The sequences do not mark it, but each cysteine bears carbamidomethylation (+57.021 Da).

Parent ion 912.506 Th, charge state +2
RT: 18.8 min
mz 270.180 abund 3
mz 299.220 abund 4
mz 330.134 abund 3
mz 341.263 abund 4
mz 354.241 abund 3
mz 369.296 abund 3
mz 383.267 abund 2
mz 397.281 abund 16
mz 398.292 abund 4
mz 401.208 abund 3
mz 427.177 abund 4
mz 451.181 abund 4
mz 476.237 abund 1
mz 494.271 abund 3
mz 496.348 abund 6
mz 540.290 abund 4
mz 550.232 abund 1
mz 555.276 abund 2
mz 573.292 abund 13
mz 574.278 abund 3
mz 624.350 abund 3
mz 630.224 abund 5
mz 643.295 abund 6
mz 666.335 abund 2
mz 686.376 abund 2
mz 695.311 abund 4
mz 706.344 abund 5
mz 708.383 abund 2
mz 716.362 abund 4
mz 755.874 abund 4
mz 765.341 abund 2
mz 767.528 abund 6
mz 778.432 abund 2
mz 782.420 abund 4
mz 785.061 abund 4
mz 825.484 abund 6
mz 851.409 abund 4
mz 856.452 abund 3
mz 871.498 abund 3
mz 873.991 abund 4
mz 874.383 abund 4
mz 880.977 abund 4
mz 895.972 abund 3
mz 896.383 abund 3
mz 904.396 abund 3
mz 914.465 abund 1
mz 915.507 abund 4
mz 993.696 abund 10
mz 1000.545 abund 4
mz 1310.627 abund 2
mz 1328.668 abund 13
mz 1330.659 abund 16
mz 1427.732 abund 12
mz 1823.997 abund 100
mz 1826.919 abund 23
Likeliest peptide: ALIVVPCAEGKIPEEAK 0.90
Molecular formula: C81H138N20O25S | Calculated monoisotopic mass: 1822.9863 Da | Species: Mus musculus | Measured neutral mass: 1822.997 Da
Annotation: {"1824.00": "parent", "397.28": "b4", "1328.67": "y12", "573.29": "y5", "1427.73": "y13", "643.30": "int(PCAEGK)", "496.35": "b5", "1000.55": "y9", "871.50": "y8", "330.13": "int(EEA)", "1310.63": "y12-H2O", "686.38": "y6", "555.28": "y5-H2O", "476.24": "y4"}

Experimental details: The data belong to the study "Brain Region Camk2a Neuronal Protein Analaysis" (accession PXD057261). This one is from Mus musculus. Conditions of this sample: extract: BONCAT-labelled protein enrichment (DBCO beads). For digestion, trypsin was used. The mass spectrometer used for acquisition was timsTOF Pro.